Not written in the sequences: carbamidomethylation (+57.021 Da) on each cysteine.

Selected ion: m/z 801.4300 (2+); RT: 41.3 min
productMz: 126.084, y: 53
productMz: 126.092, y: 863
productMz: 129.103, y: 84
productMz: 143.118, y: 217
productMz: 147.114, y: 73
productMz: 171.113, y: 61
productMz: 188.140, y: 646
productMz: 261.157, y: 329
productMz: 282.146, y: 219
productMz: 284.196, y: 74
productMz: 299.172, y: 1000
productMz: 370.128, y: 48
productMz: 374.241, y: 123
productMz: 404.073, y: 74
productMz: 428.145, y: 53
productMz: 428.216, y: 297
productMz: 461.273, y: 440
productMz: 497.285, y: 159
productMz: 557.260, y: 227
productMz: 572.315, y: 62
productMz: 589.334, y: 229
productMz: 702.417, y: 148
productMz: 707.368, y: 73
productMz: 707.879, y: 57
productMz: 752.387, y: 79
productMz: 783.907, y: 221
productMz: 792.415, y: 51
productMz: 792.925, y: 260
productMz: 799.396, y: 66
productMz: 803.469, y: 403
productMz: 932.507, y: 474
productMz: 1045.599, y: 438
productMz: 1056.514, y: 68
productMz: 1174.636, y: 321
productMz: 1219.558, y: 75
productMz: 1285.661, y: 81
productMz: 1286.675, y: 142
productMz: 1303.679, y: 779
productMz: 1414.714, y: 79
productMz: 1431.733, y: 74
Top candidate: (ac)-KQEELETLQSINK (90%)
Formula: C68H116N18O26 | Mass error: +9.1 ppm | Share of listed intensity explained: 67% | Backbone bonds with an ion: 12 of 12
Fragment annotation:
129.103  y1-H2O+
143.118  a1+
147.114  y1+
171.113  b1+
261.157  y2+
282.146  b2-NH3+
299.172  b2+
374.241  y3+
428.216  b3+
461.273  y4+
557.260  b4+
589.334  y5+
702.417  y6+
707.368  y12-H2O++
792.415  prec-H2O++
803.469  y7+
932.507  y8+
1045.599  y9+
1174.636  y10+
1285.661  y11-H2O+
1303.679  y11+
1414.714  y12-NH3+
1431.733  y12+

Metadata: Origin (species): Homo sapiens. The sample was digested using trypsin. The peptide ions were fragmented by HCD.